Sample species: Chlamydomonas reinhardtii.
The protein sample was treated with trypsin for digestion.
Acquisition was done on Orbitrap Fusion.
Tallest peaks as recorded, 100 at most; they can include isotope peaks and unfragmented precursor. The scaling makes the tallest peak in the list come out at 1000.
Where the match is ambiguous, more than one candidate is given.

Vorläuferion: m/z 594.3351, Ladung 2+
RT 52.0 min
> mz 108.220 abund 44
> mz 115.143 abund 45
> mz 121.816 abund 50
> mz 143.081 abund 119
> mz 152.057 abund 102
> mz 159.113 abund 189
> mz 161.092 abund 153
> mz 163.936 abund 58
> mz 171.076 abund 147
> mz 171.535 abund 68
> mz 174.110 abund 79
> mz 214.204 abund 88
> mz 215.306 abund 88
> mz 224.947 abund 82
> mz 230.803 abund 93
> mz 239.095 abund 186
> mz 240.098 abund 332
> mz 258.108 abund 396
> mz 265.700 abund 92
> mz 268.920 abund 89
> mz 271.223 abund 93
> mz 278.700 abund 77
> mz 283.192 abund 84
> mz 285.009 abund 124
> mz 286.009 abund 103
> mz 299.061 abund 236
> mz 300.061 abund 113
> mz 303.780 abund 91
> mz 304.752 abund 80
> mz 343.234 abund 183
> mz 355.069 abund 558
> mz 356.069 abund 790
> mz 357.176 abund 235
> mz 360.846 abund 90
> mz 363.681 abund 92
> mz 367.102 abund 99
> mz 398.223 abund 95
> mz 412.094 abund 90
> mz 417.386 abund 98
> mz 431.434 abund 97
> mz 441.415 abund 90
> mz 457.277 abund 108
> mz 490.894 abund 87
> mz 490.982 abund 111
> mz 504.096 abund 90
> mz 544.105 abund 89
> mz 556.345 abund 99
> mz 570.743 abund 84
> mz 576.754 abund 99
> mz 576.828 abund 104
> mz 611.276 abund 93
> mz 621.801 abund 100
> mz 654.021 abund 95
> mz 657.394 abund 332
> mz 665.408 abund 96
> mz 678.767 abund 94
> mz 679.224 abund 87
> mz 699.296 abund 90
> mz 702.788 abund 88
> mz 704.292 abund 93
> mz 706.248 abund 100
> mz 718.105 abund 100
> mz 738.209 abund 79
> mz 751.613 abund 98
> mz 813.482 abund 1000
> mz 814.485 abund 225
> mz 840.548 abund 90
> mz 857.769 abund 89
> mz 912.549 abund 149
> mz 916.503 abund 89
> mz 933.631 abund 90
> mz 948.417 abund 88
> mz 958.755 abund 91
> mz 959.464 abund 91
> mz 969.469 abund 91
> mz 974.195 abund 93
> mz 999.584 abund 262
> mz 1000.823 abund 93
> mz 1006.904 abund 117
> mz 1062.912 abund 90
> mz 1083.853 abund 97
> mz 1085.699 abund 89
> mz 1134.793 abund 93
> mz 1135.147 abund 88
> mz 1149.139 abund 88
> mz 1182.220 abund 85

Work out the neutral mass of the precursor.
The expression (m/z − 1.00728) × 2 evaluates to 1186.656 Da.

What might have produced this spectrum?
STSVGVTVNPVK
Posterior probability: 0.99

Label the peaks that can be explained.
813.482 y8 | 258.108 b3-H2O | 657.394 y6 | 999.584 y10 | 357.176 b4-H2O | 814.485 y8 13C | 343.234 y3 | 161.092 a2 | 912.549 y9 | 171.076 b2-H2O | 457.277 y4 | 556.345 y5

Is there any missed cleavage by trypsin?
The peptide contains none.

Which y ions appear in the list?
y3, y4, y5, y6, y8, y9 and y10.

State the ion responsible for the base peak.
m/z 813.482 is due to y8, that is, the last 8 residues (GVTVNPVK), charge 1+.